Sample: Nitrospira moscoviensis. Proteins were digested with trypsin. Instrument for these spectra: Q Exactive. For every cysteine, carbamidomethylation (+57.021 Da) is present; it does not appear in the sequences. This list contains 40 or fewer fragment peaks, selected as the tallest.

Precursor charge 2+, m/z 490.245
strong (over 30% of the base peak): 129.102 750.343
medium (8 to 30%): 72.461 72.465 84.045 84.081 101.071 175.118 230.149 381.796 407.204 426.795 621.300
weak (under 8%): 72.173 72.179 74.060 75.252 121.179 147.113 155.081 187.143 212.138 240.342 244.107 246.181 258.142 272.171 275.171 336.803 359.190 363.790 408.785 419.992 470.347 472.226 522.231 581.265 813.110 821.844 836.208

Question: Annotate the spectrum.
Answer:
y1	175.118
y3	407.204
y4	522.231
y5	621.300
y6	750.343
b2	230.149
b3	359.190
b2-H2O	212.138
a1	74.060
imm(E-H2O)	84.045
imm(K-NH3)	84.081

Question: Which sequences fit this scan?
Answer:
1. TKEVDTMR, confident